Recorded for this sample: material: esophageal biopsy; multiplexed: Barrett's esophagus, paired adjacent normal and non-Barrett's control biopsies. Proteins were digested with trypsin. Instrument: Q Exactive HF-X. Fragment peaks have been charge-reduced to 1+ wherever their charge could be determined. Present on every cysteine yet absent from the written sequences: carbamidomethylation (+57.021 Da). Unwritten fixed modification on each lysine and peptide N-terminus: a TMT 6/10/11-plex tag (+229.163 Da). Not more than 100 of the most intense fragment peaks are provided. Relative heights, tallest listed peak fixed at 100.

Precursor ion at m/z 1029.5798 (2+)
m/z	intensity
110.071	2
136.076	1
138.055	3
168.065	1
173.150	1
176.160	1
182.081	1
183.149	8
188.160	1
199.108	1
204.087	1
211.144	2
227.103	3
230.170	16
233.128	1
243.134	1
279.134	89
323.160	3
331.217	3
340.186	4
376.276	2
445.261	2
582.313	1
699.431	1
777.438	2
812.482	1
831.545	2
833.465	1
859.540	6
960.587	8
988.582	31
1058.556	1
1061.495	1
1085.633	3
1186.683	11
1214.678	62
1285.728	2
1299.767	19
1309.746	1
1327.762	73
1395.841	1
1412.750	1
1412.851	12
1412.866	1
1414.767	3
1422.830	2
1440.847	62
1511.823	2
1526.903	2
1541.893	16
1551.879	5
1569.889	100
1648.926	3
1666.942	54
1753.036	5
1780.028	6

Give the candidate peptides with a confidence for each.
TNGKEPELLEPIPY, firm

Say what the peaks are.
[(182.081, "y1 +Y"), (279.134, "y2 +P"), (331.217, "b1 +T"), (445.261, "b2 +N"), (859.540, "b4 +GK"), (988.582, "b5 +E"), (1085.633, "b6 +P"), (1214.678, "b7 +E"), (1327.762, "b8 +L"), (1440.847, "b9 +L"), (1569.889, "b10 +E"), (1666.942, "b11 +P"), (1780.028, "b12 +I"), (1309.746, "b8-H2O"), (1422.830, "b9-H2O"), (1551.879, "b10-H2O"), (1648.926, "b11-H2O"), (831.545, "a4"), (960.587, "a5"), (1186.683, "a7"), (1299.767, "a8"), (1412.851, "a9"), (1541.893, "a10"), (183.149, "internal PI-CO"), (199.108, "internal EP-CO"), (211.144, "internal PI"), (227.103, "internal EP"), (243.134, "internal EL"), (340.186, "internal PEL"), (582.313, "internal PELLE"), (136.076, "immonium Y"), (230.170, "cleaved tag")]

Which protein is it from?
Large ribosomal subunit protein eL21 (RPL21, P46778), residues 143 to 156.

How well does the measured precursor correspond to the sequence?
Calculated m/z 1029.5798 implies an error of 0.0 ppm.

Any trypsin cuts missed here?
Cleavage was missed after K4, for a total of 1.